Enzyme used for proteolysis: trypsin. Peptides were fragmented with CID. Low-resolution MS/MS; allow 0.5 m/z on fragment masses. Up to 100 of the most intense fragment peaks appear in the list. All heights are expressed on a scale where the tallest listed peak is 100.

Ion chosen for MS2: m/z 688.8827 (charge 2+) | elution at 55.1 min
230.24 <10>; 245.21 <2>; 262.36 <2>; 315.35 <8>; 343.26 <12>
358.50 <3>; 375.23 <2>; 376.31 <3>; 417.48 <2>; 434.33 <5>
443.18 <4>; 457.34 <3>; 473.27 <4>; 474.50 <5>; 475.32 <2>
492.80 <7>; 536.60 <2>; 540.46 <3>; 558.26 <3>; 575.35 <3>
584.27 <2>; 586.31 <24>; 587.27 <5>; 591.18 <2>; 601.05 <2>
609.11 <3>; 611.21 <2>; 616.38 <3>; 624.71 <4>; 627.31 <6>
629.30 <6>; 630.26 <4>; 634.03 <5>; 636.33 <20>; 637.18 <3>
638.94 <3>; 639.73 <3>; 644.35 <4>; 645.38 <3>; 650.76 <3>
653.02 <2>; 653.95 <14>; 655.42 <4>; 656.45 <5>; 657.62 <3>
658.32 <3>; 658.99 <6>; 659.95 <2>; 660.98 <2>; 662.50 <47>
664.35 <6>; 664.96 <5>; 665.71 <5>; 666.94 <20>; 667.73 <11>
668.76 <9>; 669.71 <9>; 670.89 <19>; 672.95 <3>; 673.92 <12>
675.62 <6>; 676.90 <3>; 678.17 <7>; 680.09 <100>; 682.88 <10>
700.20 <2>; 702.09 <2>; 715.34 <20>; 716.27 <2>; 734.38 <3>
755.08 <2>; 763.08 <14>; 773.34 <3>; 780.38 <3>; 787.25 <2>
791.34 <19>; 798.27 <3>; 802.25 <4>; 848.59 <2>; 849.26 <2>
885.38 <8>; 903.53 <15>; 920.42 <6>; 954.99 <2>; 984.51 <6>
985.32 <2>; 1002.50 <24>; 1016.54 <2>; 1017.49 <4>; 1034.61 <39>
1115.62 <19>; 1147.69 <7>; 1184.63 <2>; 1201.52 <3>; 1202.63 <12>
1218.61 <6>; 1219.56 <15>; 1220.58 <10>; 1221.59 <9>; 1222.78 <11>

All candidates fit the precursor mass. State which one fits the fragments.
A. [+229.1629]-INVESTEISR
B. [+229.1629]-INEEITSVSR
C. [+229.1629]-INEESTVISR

Selected: C, [+229.1629]-INEESTVISR.

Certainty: firm
Fragment annotation: 375.23: y3, 575.35: y5, 662.50: y6, 791.34: y7, 920.42: y8, 1034.61: y9, 343.26: b1, 586.31: b3, 715.34: b4, 903.53: b6, 1002.50: b7, 1115.62: b8, 1202.63: b9, 245.21: y2-NH3, 644.35: y6-H2O, 773.34: y7-H2O, 1016.54: y9-H2O, 1017.49: y9-NH3, 885.38: b6-H2O, 984.51: b7-H2O, 1184.63: b9-H2O, 315.35: a1, 680.09: parent-H2O++, 587.27: b3 isotope, 716.27: b4 isotope, 985.32: b7-H2O isotope